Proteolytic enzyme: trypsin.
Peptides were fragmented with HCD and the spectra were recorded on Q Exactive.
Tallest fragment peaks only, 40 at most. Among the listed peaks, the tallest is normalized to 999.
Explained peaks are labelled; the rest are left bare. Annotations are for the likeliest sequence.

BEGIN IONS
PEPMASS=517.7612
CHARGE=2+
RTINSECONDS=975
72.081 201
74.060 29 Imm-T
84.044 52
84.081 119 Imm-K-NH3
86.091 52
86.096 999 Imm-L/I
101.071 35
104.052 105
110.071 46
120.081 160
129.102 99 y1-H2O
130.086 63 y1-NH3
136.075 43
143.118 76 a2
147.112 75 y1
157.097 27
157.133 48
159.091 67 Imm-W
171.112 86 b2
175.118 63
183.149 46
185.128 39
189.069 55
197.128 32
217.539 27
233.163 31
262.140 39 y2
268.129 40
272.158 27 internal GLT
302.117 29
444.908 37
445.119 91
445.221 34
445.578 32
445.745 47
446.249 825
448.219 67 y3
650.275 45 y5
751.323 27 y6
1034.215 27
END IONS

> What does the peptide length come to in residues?
9 amino acid residues.

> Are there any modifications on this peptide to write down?
No, nothing to report.

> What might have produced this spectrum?
1) LGLTSDWDK [near certain, 99%]

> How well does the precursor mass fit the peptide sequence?
The calculated value is m/z 517.7613, and the resulting error is -0.2 ppm.

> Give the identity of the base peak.
Peak m/z 86.096 -> Imm-L/I: the immonium ion of leucine or isoleucine.